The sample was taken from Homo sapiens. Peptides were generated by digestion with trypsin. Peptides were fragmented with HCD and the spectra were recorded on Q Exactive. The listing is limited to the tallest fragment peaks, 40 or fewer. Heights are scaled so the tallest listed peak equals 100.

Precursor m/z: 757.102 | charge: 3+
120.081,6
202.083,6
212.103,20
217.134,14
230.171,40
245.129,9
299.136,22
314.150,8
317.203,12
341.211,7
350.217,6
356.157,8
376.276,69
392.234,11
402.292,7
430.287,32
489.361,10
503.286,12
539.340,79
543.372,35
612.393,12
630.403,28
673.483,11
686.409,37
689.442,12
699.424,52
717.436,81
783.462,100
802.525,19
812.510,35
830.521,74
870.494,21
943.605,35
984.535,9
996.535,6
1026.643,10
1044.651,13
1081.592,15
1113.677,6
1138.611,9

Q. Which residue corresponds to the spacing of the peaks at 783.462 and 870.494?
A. The interval measures 87.032 and matches serine (S), residue mass 87.032.

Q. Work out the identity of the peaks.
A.
imm(F) 120.08
internal NS 202.08
internal PN 212.10
internal PF-CO 217.13
whole tag 230.17
internal PF 245.13
internal PNS 299.14
b1 317.20
internal SGPN 356.16
y1 376.28
y4++ 392.23
a2 402.29
b2 430.29
y2 539.34
b3 543.37
b4-H2O 612.39
b4 630.40
y3 686.41
a5 689.44
b5-H2O 699.42
b5 717.44
y4 783.46
a6 802.53
b6-H2O 812.51
b6 830.52
y5 870.49
b7 943.61
y6 984.54
b8-H2O 1026.64
b8 1044.65
y7 1081.59
b9-H2O 1113.68
y8 1138.61

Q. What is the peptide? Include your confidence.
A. [+229.1629]-SLLSSLLTSGPNSPFYK[+229.1629]
How sure: 0.99

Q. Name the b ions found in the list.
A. b1, b2, b3, b4, b5, b6, b7 and b8.